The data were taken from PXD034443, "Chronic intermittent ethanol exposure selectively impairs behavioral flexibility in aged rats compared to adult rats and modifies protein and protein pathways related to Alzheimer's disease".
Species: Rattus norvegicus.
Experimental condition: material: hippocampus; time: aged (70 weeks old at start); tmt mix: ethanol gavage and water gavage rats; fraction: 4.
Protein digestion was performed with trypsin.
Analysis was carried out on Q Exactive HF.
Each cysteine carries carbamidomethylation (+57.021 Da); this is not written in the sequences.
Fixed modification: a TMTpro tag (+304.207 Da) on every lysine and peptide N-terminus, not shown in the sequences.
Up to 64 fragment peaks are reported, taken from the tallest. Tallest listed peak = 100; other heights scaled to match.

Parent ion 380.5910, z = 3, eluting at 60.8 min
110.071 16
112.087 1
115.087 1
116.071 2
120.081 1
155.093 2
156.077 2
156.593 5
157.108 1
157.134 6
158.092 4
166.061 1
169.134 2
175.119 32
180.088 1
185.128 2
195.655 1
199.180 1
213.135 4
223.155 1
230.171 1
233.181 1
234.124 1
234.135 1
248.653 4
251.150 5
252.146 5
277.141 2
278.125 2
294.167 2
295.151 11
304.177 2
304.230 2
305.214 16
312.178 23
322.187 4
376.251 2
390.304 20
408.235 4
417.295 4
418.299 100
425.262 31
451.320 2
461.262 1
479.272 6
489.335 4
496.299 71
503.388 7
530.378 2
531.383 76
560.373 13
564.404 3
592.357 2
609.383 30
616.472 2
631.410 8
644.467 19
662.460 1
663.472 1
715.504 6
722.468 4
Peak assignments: 175.119: y1+ +R; 312.178: y2+ +H; 156.593: y2++; 425.262: y3+ +L; 213.135: y3++; 496.299: y4+ +A; 248.653: y4++; 609.383: y5+ +L; 722.468: y6+ +L; 418.299: b1+ +L; 531.383: b2+ +L; 644.467: b3+ +L; 715.504: b4+ +A; 157.108: y1-H2O+; 158.092: y1-NH3+; 294.167: y2-H2O+; 295.151: y2-NH3+; 408.235: y3-NH3+; 479.272: y4-NH3+; 592.357: y5-NH3+; 390.304: a1+; 503.388: a2+; 616.472: a3+; 157.134: internal LA-CO; 185.128: internal LA; 223.155: internal LH-CO; 251.150: internal LH; 322.187: internal ALH; 110.071: immonium H; 112.087: immonium R-NH3; 305.214: whole tag
Sequence: LLLALHR
Estimated probability: 99%
Other contenders: -
Elemental formula: C47[13C]7H95N13[15N]2O11
Theoretical neutral mass: 1138.7511 Da
Intensity explained: 87%
Measured neutral mass: 1138.751 Da
Stretches of unproven order: none